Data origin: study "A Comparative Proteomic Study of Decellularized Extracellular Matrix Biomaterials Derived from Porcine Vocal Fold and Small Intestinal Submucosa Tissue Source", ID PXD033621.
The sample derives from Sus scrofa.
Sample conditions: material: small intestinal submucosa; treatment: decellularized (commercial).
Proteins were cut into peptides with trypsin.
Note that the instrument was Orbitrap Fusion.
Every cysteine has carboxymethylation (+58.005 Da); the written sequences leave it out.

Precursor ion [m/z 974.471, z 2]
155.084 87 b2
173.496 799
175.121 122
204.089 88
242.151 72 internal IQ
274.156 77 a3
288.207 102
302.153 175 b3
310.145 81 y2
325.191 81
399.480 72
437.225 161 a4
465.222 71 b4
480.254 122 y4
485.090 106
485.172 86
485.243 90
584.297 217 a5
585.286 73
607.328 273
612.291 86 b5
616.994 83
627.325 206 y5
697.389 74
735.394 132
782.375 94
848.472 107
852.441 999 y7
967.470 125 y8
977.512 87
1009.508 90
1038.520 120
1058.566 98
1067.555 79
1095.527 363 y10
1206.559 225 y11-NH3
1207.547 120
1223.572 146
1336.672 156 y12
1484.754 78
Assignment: GPFYFIQGADPQFGLM(diox)K [strong, 90%]
Mods: dioxidation on M16
Molecular formula: C92H130N20O25S
Calculated monoisotopic mass: 1946.9237 Da
Matched intensity: 50%
Cleavages seen: 10 of 16
Neutral mass: 1946.927 Da